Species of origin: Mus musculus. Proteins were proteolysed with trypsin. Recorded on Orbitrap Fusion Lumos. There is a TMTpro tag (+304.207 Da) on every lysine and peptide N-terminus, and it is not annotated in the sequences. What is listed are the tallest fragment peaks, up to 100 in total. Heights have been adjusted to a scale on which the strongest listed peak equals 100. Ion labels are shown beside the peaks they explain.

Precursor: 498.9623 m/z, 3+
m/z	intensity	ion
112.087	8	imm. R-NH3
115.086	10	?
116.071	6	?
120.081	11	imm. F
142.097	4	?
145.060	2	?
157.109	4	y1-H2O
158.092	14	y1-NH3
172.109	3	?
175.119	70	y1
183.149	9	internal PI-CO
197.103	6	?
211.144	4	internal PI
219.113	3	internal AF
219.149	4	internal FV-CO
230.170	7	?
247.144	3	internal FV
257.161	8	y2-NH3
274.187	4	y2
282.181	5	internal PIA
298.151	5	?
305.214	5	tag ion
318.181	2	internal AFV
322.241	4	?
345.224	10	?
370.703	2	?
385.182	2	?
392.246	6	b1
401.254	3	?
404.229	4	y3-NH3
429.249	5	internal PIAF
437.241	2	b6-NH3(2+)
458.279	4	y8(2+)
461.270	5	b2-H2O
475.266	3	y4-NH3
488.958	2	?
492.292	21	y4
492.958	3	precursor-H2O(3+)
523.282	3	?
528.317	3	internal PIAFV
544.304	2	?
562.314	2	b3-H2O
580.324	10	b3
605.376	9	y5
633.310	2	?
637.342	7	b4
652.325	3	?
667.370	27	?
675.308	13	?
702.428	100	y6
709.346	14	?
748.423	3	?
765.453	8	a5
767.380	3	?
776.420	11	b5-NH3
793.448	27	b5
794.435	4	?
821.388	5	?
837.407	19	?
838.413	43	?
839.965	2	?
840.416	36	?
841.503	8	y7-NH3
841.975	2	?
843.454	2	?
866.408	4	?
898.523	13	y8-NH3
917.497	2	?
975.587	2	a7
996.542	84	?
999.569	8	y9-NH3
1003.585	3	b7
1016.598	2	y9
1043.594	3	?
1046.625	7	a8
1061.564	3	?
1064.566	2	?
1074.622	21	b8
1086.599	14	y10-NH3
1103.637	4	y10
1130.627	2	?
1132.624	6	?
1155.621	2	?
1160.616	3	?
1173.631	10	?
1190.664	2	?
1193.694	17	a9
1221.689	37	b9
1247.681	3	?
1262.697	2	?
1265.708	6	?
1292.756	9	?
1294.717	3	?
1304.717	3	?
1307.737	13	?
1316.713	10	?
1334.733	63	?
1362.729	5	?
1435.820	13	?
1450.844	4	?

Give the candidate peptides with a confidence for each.
SSTGRPIAFVR (99%)

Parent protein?
SRA stem-loop-interacting RNA-binding protein, mitochondrial (Slirp, Q9D8T7), residues 14 to 24.